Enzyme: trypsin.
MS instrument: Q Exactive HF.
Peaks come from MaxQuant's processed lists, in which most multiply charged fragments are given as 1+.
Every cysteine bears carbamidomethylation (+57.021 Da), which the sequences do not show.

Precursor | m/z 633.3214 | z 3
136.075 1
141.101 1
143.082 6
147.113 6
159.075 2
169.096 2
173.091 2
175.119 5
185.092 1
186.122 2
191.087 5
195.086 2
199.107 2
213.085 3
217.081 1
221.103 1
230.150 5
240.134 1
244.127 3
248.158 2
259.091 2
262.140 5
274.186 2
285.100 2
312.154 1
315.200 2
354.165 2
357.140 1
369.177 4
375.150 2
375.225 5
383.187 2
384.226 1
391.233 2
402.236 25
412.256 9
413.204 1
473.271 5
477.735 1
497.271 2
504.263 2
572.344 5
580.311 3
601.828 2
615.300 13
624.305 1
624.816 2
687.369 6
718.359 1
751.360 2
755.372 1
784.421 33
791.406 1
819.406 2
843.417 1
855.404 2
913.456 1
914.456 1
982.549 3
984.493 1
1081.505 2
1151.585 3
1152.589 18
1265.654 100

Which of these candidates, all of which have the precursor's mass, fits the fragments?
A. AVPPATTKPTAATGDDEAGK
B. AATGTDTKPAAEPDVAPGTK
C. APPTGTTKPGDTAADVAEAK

B; AATGTDTKPAAEPDVAPGTK. b and y ions matched to peaks: 1 for A, 14 for B and 2 for C.

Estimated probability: 0.99
Assigned peaks: b2 143.082; y1 147.113; y2-H2O 230.150; int PAA 240.134; b3 244.127; y2 248.158; int PDV 312.154; int PAAE 369.177; int TGTD 375.150; y4-H2O 384.226; y4 402.236; b9-H2O^2 413.204; y5 473.271; y6 572.344; y7 687.369; y8 784.421; y17-NH3^2 819.406; b9 843.417; y9 913.456; b10 914.456; y10 984.493; y12 1152.589